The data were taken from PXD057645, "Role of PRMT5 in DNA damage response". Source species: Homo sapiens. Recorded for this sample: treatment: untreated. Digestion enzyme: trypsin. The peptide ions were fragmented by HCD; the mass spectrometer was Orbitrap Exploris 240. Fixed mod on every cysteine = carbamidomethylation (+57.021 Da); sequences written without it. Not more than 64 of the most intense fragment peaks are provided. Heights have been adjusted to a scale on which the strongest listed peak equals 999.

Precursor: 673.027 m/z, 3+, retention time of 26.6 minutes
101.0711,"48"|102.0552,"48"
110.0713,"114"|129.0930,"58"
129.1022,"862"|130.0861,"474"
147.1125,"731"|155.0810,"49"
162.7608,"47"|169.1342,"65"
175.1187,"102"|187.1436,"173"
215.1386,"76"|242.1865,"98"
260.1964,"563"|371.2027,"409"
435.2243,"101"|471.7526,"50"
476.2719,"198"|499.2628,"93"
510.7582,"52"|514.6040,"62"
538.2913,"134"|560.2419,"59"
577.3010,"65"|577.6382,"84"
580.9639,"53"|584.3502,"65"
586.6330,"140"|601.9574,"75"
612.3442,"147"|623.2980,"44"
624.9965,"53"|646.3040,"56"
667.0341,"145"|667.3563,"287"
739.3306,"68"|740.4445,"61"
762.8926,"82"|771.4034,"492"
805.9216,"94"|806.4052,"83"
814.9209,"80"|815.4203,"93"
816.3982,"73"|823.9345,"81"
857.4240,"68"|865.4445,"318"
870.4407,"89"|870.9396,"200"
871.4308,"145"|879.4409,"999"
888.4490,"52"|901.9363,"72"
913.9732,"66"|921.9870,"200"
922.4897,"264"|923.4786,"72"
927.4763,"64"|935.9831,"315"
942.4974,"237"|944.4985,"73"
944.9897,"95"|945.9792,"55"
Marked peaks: 147.1125 = y1 +K; 260.1964 = y2 +L; 476.2719 = y4 +SE; 538.2913 = y9^2+; 823.9345 = y14^2+; 371.2027 = b3 +RVD; 499.2628 = b4 +Q; 612.3442 = b5 +L; 740.4445 = b6 +K; 942.4974 = b8 +SD; 471.7526 = b8^2+; 771.4034 = b13^2+; 814.9209 = b14^2+ +S; 879.4409 = b15^2+ +E; 935.9831 = b16^2+ +L; 129.1022 = y1-H2O; 130.0861 = y1-NH3; 242.1865 = y2-H2O; 815.4203 = y14-NH3^2+; 921.9870 = y16-H2O^2+; 762.8926 = b13-NH3^2+; 805.9216 = b14-H2O^2+; 806.4052 = b14-NH3^2+; 870.4407 = b15-H2O^2+; 927.4763 = b16-NH3^2+; 584.3502 = a5; 667.3563 = p-NH3^3+; 101.0711 = immonium Q; 102.0552 = immonium E; 922.4897 = y16-H2O^2+ M+1
Candidate sequences:
  RVDQLKSDQSRLDSELK (prob. 99%)
Theoretical neutral mass: 2016.0600 Da | Explained intensity: 71% | Bonds covered: 9 of 16 | Measured neutral mass: 2016.059 Da | Residues whose order the peaks leave open: R1-D3, S7-D8, Q9-D13